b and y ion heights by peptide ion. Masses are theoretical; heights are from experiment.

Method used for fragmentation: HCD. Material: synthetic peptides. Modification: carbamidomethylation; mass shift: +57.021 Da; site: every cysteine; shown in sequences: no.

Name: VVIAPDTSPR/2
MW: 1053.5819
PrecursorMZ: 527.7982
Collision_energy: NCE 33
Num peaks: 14
175.119 2 y1
199.144 83 b2
272.172 4 y2
312.228 28 b3
336.669 67 y6++
359.204 3 y3
372.188 7 y7++
383.265 5 b4
460.251 47 y4
575.278 11 y5
672.331 100 y6
743.368 54 y7
856.452 76 y8
955.521 3 y9

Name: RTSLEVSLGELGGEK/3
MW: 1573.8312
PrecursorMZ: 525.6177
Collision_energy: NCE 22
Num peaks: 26
147.113 2 y1
294.161 3 b5++
333.177 2 y3
343.695 5 b6++
345.177 2 y7++
387.211 17 b7++
390.198 11 y4
401.719 10 y8++
443.753 2 b8++
445.235 9 y9++
458.272 6 b4
472.264 5 b9++
494.769 5 y10++
503.282 9 y5
536.785 3 b10++
587.315 35 b5
632.325 11 y6
686.383 26 b6
689.346 100 y7
773.415 25 b7
802.430 16 y8
886.499 3 b8
889.463 17 y9
943.521 1 b9
988.531 2 y10
1072.563 3 b10

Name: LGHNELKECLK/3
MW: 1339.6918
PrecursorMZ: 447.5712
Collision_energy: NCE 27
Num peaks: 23
147.113 8 y1
171.113 5 b2
260.197 2 y2
308.172 5 b3
339.186 5 y5++
395.728 23 y6++
396.722 2 b7++
420.228 6 y3
422.215 2 b4
517.271 13 y8++
541.258 5 b9++
549.270 21 y4
551.257 17 b5
585.800 33 y9++
597.800 5 b10++
614.311 100 y10++
664.341 6 b6
677.365 13 y5
790.449 3 y6
792.436 1 b7
919.492 3 y7
1033.535 10 y8
1081.510 2 b9

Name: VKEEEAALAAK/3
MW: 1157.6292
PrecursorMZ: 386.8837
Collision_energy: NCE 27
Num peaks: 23
145.097 1 y3++
147.113 44 y1
201.639 13 y4++
218.150 58 y2
228.171 7 b2
237.158 6 y5++
272.676 2 y6++
289.187 100 y3
308.153 7 b5++
343.671 7 b6++
357.213 4 b3
402.271 100 y4
473.308 79 y5
486.256 7 b4
530.288 29 y10++
544.345 36 y6
615.298 25 b5
673.388 4 y7
686.336 33 b6
757.373 21 b7
802.430 5 y8
870.457 2 b8
931.473 5 y9

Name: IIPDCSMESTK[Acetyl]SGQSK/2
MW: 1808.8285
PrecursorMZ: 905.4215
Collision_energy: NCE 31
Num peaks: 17
147.113 3 y1
227.175 5 b2
234.145 11 y2
419.225 15 y4
506.257 28 y5
676.362 18 y6
686.298 3 y12++
777.410 14 y7
792.337 100 y14++
848.879 4 y15++
864.442 36 y8
993.485 39 y9
1124.525 22 y10
1211.557 30 y11
1371.588 23 y12
1486.615 19 y13
1583.668 29 y14

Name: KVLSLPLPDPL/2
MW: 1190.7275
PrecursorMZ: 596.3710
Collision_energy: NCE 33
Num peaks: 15
228.171 1 b2
229.155 100 y2
319.715 1 b6++
341.255 4 b3
344.182 5 y3
428.287 3 b4
441.234 20 y4
541.371 21 b5
554.318 2 y5
638.424 3 b6
651.371 7 y6
751.508 21 b7
764.455 2 y7
848.560 1 b8
963.587 22 b9

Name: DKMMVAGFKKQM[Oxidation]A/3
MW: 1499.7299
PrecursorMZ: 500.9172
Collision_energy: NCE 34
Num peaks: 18
237.090 17 y2
244.129 53 b2
311.173 10 y5++
375.170 33 b3
413.218 26 y7++
448.737 40 y8++
493.244 33 y4
498.271 37 y9++
506.210 29 b4
563.791 61 y10++
605.279 17 b5
621.339 23 y5
629.311 100 y11++
733.337 7 b7
768.407 17 y6
825.429 43 y7
896.466 44 y8
995.534 21 y9

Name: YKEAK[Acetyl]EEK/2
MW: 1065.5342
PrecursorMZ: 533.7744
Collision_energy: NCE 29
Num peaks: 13
147.113 20 y1
276.155 6 y2
292.166 21 b2
405.198 3 y3
421.208 10 b3
452.243 31 y7++
492.245 4 b4
575.304 5 y4
646.341 30 y5
775.383 100 y6
791.393 9 b6
903.478 12 y7
920.436 4 b7

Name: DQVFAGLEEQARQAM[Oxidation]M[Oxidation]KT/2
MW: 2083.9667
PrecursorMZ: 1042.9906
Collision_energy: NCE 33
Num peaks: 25
244.093 100 b2
248.160 6 y2
343.161 63 b3
395.196 4 y3
490.230 13 b4
542.231 4 y4
561.267 6 b5
613.268 3 y5
618.288 6 b6
731.372 5 b7
762.861 5 y13++
798.379 3 y14++
860.415 2 b8
871.914 8 y15++
897.428 3 y7
921.448 7 y16++
968.465 6 y8
985.477 3 y17++
989.457 1 b9
1096.524 4 y9
1225.566 3 y10
1344.654 2 b12
1354.609 4 y11
1524.714 3 y13
1595.752 1 y14